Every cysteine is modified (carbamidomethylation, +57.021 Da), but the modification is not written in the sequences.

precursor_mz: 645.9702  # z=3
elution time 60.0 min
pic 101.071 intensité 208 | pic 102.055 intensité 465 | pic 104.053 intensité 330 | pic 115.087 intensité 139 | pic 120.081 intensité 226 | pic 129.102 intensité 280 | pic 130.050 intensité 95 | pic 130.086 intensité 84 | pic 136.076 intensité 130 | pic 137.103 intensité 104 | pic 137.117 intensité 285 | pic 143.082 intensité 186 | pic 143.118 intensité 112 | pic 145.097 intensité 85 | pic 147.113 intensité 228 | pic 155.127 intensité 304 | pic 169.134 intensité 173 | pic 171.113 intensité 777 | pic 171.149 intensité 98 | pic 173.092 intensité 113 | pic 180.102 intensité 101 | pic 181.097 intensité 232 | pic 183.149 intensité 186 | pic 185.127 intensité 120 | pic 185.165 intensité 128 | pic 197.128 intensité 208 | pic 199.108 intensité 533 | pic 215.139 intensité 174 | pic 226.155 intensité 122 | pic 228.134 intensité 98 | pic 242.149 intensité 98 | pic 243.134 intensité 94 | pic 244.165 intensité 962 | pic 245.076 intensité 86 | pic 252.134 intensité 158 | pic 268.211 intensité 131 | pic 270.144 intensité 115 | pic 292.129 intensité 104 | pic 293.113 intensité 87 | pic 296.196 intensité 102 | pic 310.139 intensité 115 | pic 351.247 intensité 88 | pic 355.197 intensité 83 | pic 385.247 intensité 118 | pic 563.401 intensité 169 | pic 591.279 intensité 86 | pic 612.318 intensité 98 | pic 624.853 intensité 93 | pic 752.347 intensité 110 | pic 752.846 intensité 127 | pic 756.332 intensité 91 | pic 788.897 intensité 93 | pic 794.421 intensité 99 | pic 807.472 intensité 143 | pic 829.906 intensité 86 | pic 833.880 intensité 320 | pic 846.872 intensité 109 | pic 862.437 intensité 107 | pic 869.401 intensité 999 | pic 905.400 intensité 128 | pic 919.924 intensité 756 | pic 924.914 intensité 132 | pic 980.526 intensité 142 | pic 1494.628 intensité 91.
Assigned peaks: 147.113 = y(1) +K, 244.165 = y(2) +P, 591.279 = y(5) +SME, 905.400 = y(8) +GQE, 752.347 = y(13) 2+, 833.880 = y(14) 2+ +Y, 869.401 = y(15) 2+ +A, 919.924 = y(16) 2+ +T, 199.108 = b(2) +PT, 270.144 = b(3) +A, 846.872 = b(15) 2+, 129.102 = y(1)-H2O, 130.086 = y(1)-NH3, 226.155 = y(2)-H2O, 355.197 = y(3)-H2O, 181.097 = b(2)-H2O, 252.134 = b(3)-H2O, 171.113 = a(2), 242.149 = a(3), 145.097 = int TA-CO, 173.092 = int TA, 101.071 = imm(Q), 102.055 = imm(E), 104.053 = imm(M), 136.076 = imm(Y), 752.846 = y(13) 2+ M+1
Leading candidate: PTAYVRPMDGQESMEPK
Assignment confidence: 99%
PTMs: none
Formula: C82H130N22O28S2
Explained intensity: 60%
Cleavages seen: 8 of 16
Measured neutral mass: 1934.889 Da
Stretches of unproven order: V5-D9, G10-E12, S13-E15

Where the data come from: Source organism: Homo sapiens. Sample details: material: cells; strain: 143B.TK- and its rho0 derivative (mixed); method: SILAC labelling, Q Exactive; silac mix: rho0 cells versus parental 143B.TK- cells. The sample was digested using trypsin. Fragment ions were generated by HCD.